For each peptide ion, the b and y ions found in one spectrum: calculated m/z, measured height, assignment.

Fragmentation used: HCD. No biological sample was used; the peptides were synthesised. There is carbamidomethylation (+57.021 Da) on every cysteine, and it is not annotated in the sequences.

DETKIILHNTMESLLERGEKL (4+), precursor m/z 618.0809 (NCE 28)
132.102: 33% (y1)
245.077: 33% (b2)
475.769: 67% (b8^2)
532.790: 33% (b9^2)
552.951: 33% (y14^3)
652.848: 33% (y11^2)
666.035: 33% (y17^3)
703.371: 67% (y12^2)
742.416: 67% (y19^3)
760.393: 100% (y13^2)
780.074: 33% (b20^3)

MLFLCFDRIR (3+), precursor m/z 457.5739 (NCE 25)
175.119: 1% (y1)
245.132: 7% (b2)
433.719: 5% (y6^2)
444.304: 2% (y3)
490.261: 13% (y7^2)
563.795: 100% (y8^2)
620.337: 42% (y9^2)

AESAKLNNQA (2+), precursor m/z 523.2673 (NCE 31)
201.087: 100% (b2)
218.114: 6% (y2)
288.119: 9% (b3)
332.156: 1% (y3)
359.156: 2% (b4)
414.714: 9% (b8^2)
423.227: 5% (y8^2)
446.199: 2% (y4)
478.743: 2% (b9^2)
487.251: 3% (b5)
559.283: 3% (y5)
600.335: 8% (b6)
687.378: 9% (y6)
714.378: 12% (b7)
758.416: 7% (y7)
828.421: 52% (b8)
845.448: 42% (y8)
956.480: 1% (b9)

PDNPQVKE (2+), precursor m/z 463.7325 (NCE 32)
148.060: 23% (y1)
213.087: 98% (b2)
276.155: 81% (y2)
300.671: 8% (y5^2)
327.130: 98% (b3)
375.224: 29% (y3)
424.183: 14% (b4)
503.282: 12% (y4)
552.241: 64% (b5)
600.335: 100% (y5)
651.310: 33% (b6)
714.378: 48% (y6)
829.405: 74% (y7)

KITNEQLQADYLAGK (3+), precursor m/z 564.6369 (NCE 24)
147.113: 2% (y1)
204.134: 12% (y2)
242.186: 7% (b2)
275.171: 16% (y3)
293.663: 8% (b5^2)
333.676: 1% (y6^2)
343.234: 10% (b3)
357.693: 31% (b6^2)
369.195: 7% (y7^2)
388.255: 10% (y4)
414.235: 24% (b7^2)
433.224: 15% (y8^2)
457.277: 6% (b4)
478.264: 13% (b8^2)
489.766: 12% (y9^2)
513.783: 8% (b9^2)
551.319: 16% (y5)
553.796: 2% (y10^2)
571.296: 4% (b10^2)
586.320: 15% (b5)
652.828: 2% (b11^2)
666.346: 37% (y6)
675.338: 1% (y12^2)
709.370: 1% (b12^2)
714.378: 73% (b6)
725.862: 2% (y13^2)
737.383: 100% (y7)
827.462: 28% (b7)
865.441: 47% (y8)
955.521: 5% (b8)
978.525: 10% (y9)

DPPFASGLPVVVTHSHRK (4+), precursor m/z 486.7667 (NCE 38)
147.113: 33% (y1)
213.087: 22% (b2)
303.214: 13% (y2)
310.140: 18% (b3)
332.686: 27% (y5^2)
383.209: 49% (y6^2)
387.228: 16% (y10^3)
432.744: 41% (y7^2)
440.273: 18% (y3)
457.208: 20% (b4)
482.278: 91% (y8^2)
527.305: 78% (y4)
528.245: 12% (b5)
531.812: 47% (y9^2)
580.338: 62% (y10^2)
664.364: 60% (y5)
672.299: 94% (b7)
765.411: 100% (y6)
785.383: 50% (b8)
864.480: 63% (y7)
866.486: 4% (y16^2)
963.548: 47% (y8)
1062.617: 5% (y9)
1159.669: 14% (y10)

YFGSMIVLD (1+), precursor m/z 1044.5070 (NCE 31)
247.129: 31% (y2)
311.139: 92% (b2)
368.160: 47% (b3)
455.193: 75% (b4)
586.233: 100% (b5)
590.322: 16% (y5)
699.317: 76% (b6)
798.385: 27% (b7)